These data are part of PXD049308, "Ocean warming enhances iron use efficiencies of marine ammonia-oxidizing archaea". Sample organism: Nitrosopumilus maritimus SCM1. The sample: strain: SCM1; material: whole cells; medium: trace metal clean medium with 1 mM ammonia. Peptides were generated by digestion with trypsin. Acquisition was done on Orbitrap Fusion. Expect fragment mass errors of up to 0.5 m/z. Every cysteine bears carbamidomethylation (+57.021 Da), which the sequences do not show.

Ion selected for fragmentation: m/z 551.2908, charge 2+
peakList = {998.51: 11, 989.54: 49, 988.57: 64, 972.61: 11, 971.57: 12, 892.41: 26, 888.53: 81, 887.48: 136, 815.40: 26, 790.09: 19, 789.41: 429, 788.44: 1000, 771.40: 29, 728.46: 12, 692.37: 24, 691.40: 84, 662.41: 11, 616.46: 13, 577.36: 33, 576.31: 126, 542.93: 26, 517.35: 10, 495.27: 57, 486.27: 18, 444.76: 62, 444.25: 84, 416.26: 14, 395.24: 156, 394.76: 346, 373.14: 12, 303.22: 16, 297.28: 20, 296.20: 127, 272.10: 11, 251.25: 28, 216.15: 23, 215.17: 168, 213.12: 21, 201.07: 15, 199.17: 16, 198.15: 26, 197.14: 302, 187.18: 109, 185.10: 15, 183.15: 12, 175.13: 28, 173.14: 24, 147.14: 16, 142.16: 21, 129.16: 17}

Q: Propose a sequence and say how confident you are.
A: ITVPDCIQR (confident, 99%)

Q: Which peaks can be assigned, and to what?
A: y1 (175.13), a2 (187.18), b2-H2O (197.14), b2 (215.17), b3-H2O (296.20), y2 (303.22), y6++ (394.76), y3 (416.26), y7++ (444.25), y4 (576.31), y4 isotope (577.36), y5 (691.40), y5 isotope (692.37), y6 (788.44), y6 isotope (789.41), y7 (887.48), y7 isotope (888.53), y8 (988.57), y8 isotope (989.54)

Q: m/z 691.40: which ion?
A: That peak, m/z 691.40, is y5: the last 5 residues (DCIQR), charge 1+.